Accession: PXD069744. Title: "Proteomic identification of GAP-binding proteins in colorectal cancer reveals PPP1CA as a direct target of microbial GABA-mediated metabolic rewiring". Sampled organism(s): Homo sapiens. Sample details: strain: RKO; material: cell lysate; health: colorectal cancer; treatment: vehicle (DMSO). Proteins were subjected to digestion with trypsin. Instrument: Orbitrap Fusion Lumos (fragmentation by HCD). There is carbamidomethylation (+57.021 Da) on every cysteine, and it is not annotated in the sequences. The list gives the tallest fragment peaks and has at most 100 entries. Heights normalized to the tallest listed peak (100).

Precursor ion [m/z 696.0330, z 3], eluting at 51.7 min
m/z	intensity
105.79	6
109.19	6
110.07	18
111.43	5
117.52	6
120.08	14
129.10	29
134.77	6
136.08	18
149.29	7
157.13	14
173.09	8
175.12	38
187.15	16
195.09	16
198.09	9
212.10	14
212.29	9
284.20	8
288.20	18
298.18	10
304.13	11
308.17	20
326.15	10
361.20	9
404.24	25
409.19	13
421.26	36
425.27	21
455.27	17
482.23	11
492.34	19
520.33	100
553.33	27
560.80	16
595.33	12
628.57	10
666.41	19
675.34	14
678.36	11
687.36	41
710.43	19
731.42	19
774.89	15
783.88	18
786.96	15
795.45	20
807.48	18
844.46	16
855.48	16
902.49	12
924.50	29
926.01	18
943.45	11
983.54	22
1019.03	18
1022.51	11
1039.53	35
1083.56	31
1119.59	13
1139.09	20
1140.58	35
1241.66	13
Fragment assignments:
y1	175.12
y2	288.20
y3	425.27
y4	553.33
y5	666.41
y6	795.45
y7	924.50
y8	1039.53
y9	1140.58
y13++	783.88
b2	195.09
b3	308.17
b4	421.26
b5	520.33
b7	731.42
y8-NH3	1022.51
int PN	212.10
int GLL	284.20
int PNN	326.15
immonium H	110.07
Best hit: HGLLVPNNTTDQ[Deamidated]ELQHIR
Assignment confidence: 99%
Mods: deamidation on Q12
Molecular formula: C89H144N28O30
Theoretical neutral mass: 2085.0603 Da
Intensity explained: 45%
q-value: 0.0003